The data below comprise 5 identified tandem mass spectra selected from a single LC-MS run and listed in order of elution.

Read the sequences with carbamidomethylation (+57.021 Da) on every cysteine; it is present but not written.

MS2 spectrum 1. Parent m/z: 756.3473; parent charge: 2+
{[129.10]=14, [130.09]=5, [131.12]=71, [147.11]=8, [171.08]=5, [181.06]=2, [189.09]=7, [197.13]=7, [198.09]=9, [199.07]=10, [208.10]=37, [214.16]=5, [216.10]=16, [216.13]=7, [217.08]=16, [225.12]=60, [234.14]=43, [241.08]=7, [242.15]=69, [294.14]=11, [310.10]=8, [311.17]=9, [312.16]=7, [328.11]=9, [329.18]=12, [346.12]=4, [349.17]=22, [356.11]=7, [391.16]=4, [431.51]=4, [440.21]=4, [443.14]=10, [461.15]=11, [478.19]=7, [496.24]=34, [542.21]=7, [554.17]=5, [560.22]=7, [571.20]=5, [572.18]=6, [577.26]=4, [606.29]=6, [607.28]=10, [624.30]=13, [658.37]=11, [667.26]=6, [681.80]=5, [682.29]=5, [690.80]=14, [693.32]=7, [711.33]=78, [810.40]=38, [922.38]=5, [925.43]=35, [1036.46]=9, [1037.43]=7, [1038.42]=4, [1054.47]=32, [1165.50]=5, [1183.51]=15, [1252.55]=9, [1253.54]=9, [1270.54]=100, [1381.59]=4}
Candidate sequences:
#1 LQSEEDVSQFDSK	0.99
PTMs: none
Error: +0.9 ppm
Neutral mass: 1510.680 Da
Interpreted peaks:
{[129.10]=14 [y_1-H2O], [130.09]=5 [y_1-NH3], [131.12]=71 [n/a], [147.11]=8 [y_1], [171.08]=5 [n/a], [181.06]=2 [n/a], [189.09]=7 [internal-SE-CO], [197.13]=7 [n/a], [198.09]=9 [internal-QS-H2O], [199.07]=10 [internal-SE-H2O], [208.10]=37 [n/a], [214.16]=5 [a_2], [216.10]=16 [internal-QS], [216.13]=7 [y_2-H2O], [217.08]=16 [internal-SE], [225.12]=60 [b_2-NH3], [234.14]=43 [y_2], [241.08]=7 [n/a], [242.15]=69 [b_2], [294.14]=11 [n/a], [310.10]=8 [n/a], [311.17]=9 [b_3-H2O], [312.16]=7 [b_3-NH3], [328.11]=9 [internal-SEE-H2O], [329.18]=12 [b_3], [346.12]=4 [internal-SEE], [349.17]=22 [y_3], [356.11]=7 [n/a], [391.16]=4 [internal-QFD], [431.51]=4 [n/a], [440.21]=4 [b_4-H2O], [443.14]=10 [n/a], [461.15]=11 [internal-SEED], [478.19]=7 [internal-SQFD], [496.24]=34 [y_4], [542.21]=7 [n/a], [554.17]=5 [n/a], [560.22]=7 [n/a], [571.20]=5 [n/a], [572.18]=6 [n/a], [577.26]=4 [n/a], [606.29]=6 [y_5-H2O], [607.28]=10 [y_5-NH3], [624.30]=13 [y_5], [658.37]=11 [n/a], [667.26]=6 [n/a], [681.80]=5 [n/a], [682.29]=5 [n/a], [690.80]=14 [y_12-H2O++], [693.32]=7 [y_6-H2O], [711.33]=78 [y_6], [810.40]=38 [y_7], [922.38]=5 [n/a], [925.43]=35 [y_8], [1036.46]=9 [y_9-H2O], [1037.43]=7 [n/a], [1038.42]=4 [n/a], [1054.47]=32 [y_9], [1165.50]=5 [y_10-H2O], [1183.51]=15 [y_10], [1252.55]=9 [n/a], [1253.54]=9 [n/a], [1270.54]=100 [y_11], [1381.59]=4 [y_12-NH3]}

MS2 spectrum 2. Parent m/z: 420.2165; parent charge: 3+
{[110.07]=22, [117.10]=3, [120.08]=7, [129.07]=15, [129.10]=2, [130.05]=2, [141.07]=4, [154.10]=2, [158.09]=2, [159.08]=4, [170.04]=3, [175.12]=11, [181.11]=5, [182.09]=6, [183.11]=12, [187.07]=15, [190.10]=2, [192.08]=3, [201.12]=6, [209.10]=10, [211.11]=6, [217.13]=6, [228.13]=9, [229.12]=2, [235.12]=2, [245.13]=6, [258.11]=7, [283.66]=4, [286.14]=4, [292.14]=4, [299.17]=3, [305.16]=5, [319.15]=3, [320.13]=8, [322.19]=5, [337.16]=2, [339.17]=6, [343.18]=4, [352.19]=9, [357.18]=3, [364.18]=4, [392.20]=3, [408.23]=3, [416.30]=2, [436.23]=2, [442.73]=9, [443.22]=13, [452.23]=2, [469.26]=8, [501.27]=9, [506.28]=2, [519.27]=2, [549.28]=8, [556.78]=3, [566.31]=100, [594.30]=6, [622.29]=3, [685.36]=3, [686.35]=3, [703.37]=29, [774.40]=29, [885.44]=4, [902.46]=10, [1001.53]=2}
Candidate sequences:
#1 AGEVQAHPFFR	0.99
PTMs: none
Error: +1.8 ppm
Neutral mass: 1257.628 Da
Interpreted peaks:
{[110.07]=22 [Imm-H], [117.10]=3 [n/a], [120.08]=7 [Imm-F], [129.07]=15 [b_2], [129.10]=2 [n/a], [130.05]=2 [n/a], [141.07]=4 [n/a], [154.10]=2 [n/a], [158.09]=2 [y_1-NH3], [159.08]=4 [internal-GE-CO], [170.04]=3 [n/a], [175.12]=11 [y_1], [181.11]=5 [internal-AH-CO], [182.09]=6 [n/a], [183.11]=12 [n/a], [187.07]=15 [internal-GE], [190.10]=2 [n/a], [192.08]=3 [n/a], [201.12]=6 [internal-EV-CO], [209.10]=10 [internal-AH], [211.11]=6 [internal-EV-H2O], [217.13]=6 [internal-PF-CO], [228.13]=9 [internal-VQ], [229.12]=2 [internal-EV], [235.12]=2 [internal-HP], [245.13]=6 [internal-PF], [258.11]=7 [b_3], [283.66]=4 [y_4++], [286.14]=4 [internal-GEV], [292.14]=4 [n/a], [299.17]=3 [internal-VQA], [305.16]=5 [y_2-NH3], [319.15]=3 [n/a], [320.13]=8 [n/a], [322.19]=5 [y_2], [337.16]=2 [internal-QAH], [339.17]=6 [b_4-H2O], [343.18]=4 [n/a], [352.19]=9 [y_5++], [357.18]=3 [b_4], [364.18]=4 [n/a], [392.20]=3 [internal-PFF], [408.23]=3 [n/a], [416.30]=2 [n/a], [436.23]=2 [internal-VQAH], [442.73]=9 [n/a], [443.22]=13 [y_7-NH3++], [452.23]=2 [y_3-NH3], [469.26]=8 [y_3], [501.27]=9 [y_8++], [506.28]=2 [n/a], [519.27]=2 [n/a], [549.28]=8 [y_4-NH3], [556.78]=3 [y_9-H2O++], [566.31]=100 [y_4], [594.30]=6 [y_10++], [622.29]=3 [n/a], [685.36]=3 [n/a], [686.35]=3 [n/a], [703.37]=29 [y_5], [774.40]=29 [y_6], [885.44]=4 [y_7-NH3], [902.46]=10 [y_7], [1001.53]=2 [y_8]}

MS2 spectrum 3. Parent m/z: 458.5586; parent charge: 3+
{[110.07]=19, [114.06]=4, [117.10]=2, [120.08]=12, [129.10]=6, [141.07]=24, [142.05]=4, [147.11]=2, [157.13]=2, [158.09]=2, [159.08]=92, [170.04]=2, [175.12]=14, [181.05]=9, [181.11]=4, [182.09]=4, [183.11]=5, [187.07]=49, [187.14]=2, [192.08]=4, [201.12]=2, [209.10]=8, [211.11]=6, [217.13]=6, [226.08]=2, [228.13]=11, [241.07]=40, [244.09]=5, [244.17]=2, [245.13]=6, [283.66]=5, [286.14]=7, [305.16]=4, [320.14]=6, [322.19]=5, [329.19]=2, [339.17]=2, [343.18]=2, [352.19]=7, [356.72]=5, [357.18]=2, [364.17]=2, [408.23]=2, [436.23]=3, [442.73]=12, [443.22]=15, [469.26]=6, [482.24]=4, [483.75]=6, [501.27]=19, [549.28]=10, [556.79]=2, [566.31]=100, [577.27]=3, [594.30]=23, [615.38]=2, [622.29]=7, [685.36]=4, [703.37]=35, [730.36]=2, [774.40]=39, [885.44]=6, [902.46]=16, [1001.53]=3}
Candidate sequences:
#1 DAGEVQAHPFFR	0.99
PTMs: none
Error: +1.1 ppm
Neutral mass: 1372.654 Da
Interpreted peaks:
{[110.07]=19 [Imm-H], [114.06]=4 [n/a], [117.10]=2 [n/a], [120.08]=12 [Imm-F], [129.10]=6 [n/a], [141.07]=24 [n/a], [142.05]=4 [n/a], [147.11]=2 [n/a], [157.13]=2 [n/a], [158.09]=2 [y_1-NH3], [159.08]=92 [a_2], [170.04]=2 [n/a], [175.12]=14 [y_1], [181.05]=9 [n/a], [181.11]=4 [internal-AH-CO], [182.09]=4 [n/a], [183.11]=5 [n/a], [187.07]=49 [b_2], [187.14]=2 [n/a], [192.08]=4 [n/a], [201.12]=2 [n/a], [209.10]=8 [internal-AH], [211.11]=6 [n/a], [217.13]=6 [internal-PF-CO], [226.08]=2 [b_3-H2O], [228.13]=11 [internal-VQ], [241.07]=40 [n/a], [244.09]=5 [b_3], [244.17]=2 [n/a], [245.13]=6 [internal-PF], [283.66]=5 [y_4++], [286.14]=7 [internal-GEV], [305.16]=4 [y_2-NH3], [320.14]=6 [n/a], [322.19]=5 [y_2], [329.19]=2 [n/a], [339.17]=2 [internal-EVQ-H2O], [343.18]=2 [n/a], [352.19]=7 [y_5++], [356.72]=5 [n/a], [357.18]=2 [internal-EVQ], [364.17]=2 [n/a], [408.23]=2 [n/a], [436.23]=3 [n/a], [442.73]=12 [n/a], [443.22]=15 [y_7-NH3++], [469.26]=6 [y_3], [482.24]=4 [n/a], [483.75]=6 [n/a], [501.27]=19 [y_8++], [549.28]=10 [y_4-NH3], [556.79]=2 [y_9-H2O++], [566.31]=100 [y_4], [577.27]=3 [n/a], [594.30]=23 [y_10++], [615.38]=2 [n/a], [622.29]=7 [n/a], [685.36]=4 [n/a], [703.37]=35 [y_5], [730.36]=2 [n/a], [774.40]=39 [y_6], [885.44]=6 [y_7-NH3], [902.46]=16 [y_7], [1001.53]=3 [y_8]}

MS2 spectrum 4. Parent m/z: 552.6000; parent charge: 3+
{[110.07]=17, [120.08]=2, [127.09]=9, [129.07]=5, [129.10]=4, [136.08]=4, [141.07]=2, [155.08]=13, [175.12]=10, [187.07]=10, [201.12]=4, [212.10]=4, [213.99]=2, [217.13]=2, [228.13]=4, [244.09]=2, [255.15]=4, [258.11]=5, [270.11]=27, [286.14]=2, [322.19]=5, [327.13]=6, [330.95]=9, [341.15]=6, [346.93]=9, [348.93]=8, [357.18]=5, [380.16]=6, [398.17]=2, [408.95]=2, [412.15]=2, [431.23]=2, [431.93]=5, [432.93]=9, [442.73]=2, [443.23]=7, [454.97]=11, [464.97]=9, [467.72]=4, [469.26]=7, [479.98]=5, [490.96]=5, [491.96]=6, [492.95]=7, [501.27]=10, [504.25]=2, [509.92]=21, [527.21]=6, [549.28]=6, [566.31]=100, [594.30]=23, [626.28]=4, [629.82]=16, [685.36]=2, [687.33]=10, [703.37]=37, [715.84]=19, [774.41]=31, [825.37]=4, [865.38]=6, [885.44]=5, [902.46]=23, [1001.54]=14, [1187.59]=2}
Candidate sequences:
#1 AGPGDAGEVQAHPFFR	0.90
PTMs: none
Error: -4.2 ppm
Neutral mass: 1654.778 Da
Interpreted peaks:
{[110.07]=17 [Imm-H], [120.08]=2 [Imm-F], [127.09]=9 [internal-GP-CO], [129.07]=5 [b_2], [129.10]=4 [n/a], [136.08]=4 [n/a], [141.07]=2 [n/a], [155.08]=13 [internal-GP], [175.12]=10 [y_1], [187.07]=10 [internal-DA], [201.12]=4 [n/a], [212.10]=4 [internal-GPG], [213.99]=2 [n/a], [217.13]=2 [n/a], [228.13]=4 [internal-VQ], [244.09]=2 [internal-GDA], [255.15]=4 [n/a], [258.11]=5 [internal-AGE], [270.11]=27 [internal-PGD], [286.14]=2 [internal-GEV], [322.19]=5 [y_2], [327.13]=6 [internal-GPGD], [330.95]=9 [n/a], [341.15]=6 [internal-PGDA], [346.93]=9 [n/a], [348.93]=8 [n/a], [357.18]=5 [internal-EVQ], [380.16]=6 [b_5-H2O], [398.17]=2 [b_5], [408.95]=2 [n/a], [412.15]=2 [n/a], [431.23]=2 [n/a], [431.93]=5 [n/a], [432.93]=9 [n/a], [442.73]=2 [n/a], [443.23]=7 [y_7-NH3++], [454.97]=11 [n/a], [464.97]=9 [n/a], [467.72]=4 [n/a], [469.26]=7 [y_3], [479.98]=5 [n/a], [490.96]=5 [n/a], [491.96]=6 [n/a], [492.95]=7 [n/a], [501.27]=10 [y_8++], [504.25]=2 [n/a], [509.92]=21 [y_14+++], [527.21]=6 [internal-PGDAGE], [549.28]=6 [y_4-NH3], [566.31]=100 [y_4], [594.30]=23 [y_10++], [626.28]=4 [n/a], [629.82]=16 [y_11++], [685.36]=2 [n/a], [687.33]=10 [y_12++], [703.37]=37 [y_5], [715.84]=19 [y_13++], [774.41]=31 [y_6], [825.37]=4 [n/a], [865.38]=6 [n/a], [885.44]=5 [y_7-NH3], [902.46]=23 [y_7], [1001.54]=14 [y_8], [1187.59]=2 [y_10]}

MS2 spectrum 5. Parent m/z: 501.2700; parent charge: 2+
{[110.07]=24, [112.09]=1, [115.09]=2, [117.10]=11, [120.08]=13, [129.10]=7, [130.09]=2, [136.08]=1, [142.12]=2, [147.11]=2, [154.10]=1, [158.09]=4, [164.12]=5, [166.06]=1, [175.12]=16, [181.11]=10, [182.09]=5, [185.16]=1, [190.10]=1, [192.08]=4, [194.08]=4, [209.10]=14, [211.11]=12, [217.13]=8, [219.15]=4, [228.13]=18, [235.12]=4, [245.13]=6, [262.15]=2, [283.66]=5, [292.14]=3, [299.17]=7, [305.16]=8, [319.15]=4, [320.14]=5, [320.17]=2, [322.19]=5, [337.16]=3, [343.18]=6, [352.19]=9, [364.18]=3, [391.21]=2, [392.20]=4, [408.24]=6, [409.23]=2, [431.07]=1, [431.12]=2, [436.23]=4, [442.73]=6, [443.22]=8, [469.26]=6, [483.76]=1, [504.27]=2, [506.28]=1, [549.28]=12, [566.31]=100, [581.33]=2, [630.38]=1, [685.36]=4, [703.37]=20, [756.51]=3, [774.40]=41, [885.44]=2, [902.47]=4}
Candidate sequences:
#1 VQAHPFFR	0.99
PTMs: none
Error: +1.2 ppm
Neutral mass: 1000.525 Da
Interpreted peaks:
{[110.07]=24 [Imm-H], [112.09]=1 [Imm-R-NH3], [115.09]=2 [n/a], [117.10]=11 [n/a], [120.08]=13 [Imm-F], [129.10]=7 [n/a], [130.09]=2 [n/a], [136.08]=1 [n/a], [142.12]=2 [n/a], [147.11]=2 [n/a], [154.10]=1 [n/a], [158.09]=4 [y_1-NH3], [164.12]=5 [n/a], [166.06]=1 [n/a], [175.12]=16 [y_1], [181.11]=10 [internal-AH-CO], [182.09]=5 [n/a], [185.16]=1 [n/a], [190.10]=1 [n/a], [192.08]=4 [n/a], [194.08]=4 [n/a], [209.10]=14 [internal-AH], [211.11]=12 [b_2-NH3], [217.13]=8 [internal-PF-CO], [219.15]=4 [n/a], [228.13]=18 [b_2], [235.12]=4 [internal-HP], [245.13]=6 [internal-PF], [262.15]=2 [n/a], [283.66]=5 [y_4++], [292.14]=3 [n/a], [299.17]=7 [b_3], [305.16]=8 [y_2-NH3], [319.15]=4 [n/a], [320.14]=5 [n/a], [320.17]=2 [n/a], [322.19]=5 [y_2], [337.16]=3 [internal-QAH], [343.18]=6 [n/a], [352.19]=9 [y_5++], [364.18]=3 [n/a], [391.21]=2 [n/a], [392.20]=4 [internal-PFF], [408.24]=6 [a_4], [409.23]=2 [n/a], [431.07]=1 [n/a], [431.12]=2 [n/a], [436.23]=4 [b_4], [442.73]=6 [n/a], [443.22]=8 [y_7-NH3++], [469.26]=6 [y_3], [483.76]=1 [n/a], [504.27]=2 [n/a], [506.28]=1 [n/a], [549.28]=12 [y_4-NH3], [566.31]=100 [y_4], [581.33]=2 [n/a], [630.38]=1 [n/a], [685.36]=4 [n/a], [703.37]=20 [y_5], [756.51]=3 [n/a], [774.40]=41 [y_6], [885.44]=2 [y_7-NH3], [902.47]=4 [y_7]}

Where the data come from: In terms of species, the sample is from Homo sapiens. Fragment ions were generated by HCD.